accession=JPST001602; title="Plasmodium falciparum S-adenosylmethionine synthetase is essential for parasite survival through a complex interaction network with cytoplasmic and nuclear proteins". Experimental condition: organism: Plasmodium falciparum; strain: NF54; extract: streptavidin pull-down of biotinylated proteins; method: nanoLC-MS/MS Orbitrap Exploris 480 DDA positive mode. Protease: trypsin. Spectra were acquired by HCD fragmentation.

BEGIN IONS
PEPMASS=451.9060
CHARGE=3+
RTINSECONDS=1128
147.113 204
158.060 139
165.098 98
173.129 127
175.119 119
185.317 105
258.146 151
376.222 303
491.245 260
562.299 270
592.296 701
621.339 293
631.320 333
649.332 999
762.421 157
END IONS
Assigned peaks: 147.113 y1+, 258.146 y2-NH3+, 376.222 y3+, 491.245 y4+, 562.299 b4+, 592.296 y5+, 621.339 a5+, 631.320 b5-H2O+, 649.332 b5+, 762.421 b6+
Peptide candidates:
1. IRYESITDTQK [0.99]
Modifications: none
Bonds covered: 6 of 10